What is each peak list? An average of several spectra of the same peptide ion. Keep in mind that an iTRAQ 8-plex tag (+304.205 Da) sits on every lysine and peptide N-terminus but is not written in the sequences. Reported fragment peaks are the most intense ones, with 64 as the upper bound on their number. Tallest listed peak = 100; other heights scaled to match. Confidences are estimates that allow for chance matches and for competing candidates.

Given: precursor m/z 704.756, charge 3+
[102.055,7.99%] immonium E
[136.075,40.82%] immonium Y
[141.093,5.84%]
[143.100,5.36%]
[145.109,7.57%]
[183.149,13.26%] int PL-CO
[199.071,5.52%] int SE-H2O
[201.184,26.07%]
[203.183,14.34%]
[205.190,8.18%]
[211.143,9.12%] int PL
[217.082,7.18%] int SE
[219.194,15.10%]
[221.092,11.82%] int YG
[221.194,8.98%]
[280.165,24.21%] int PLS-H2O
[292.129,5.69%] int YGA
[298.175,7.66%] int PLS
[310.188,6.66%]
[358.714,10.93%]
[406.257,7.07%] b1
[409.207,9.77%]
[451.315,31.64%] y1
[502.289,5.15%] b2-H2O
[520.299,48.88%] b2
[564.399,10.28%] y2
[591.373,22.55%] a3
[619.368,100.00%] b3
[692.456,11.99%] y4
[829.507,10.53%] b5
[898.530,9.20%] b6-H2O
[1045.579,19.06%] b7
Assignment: TNVPLSELVYGALK (confident, 99%)
Chemical formula: C83[13C]14H162N22[15N]2O27; Share of listed intensity explained: 78%; Cleavages seen: 8 of 13; Residues whose order the peaks leave open: P4-L5, S6-E7, L8-Y10, G11-A12

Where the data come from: Taxonomy: Arabidopsis thaliana. How were the ions fragmented? By HCD.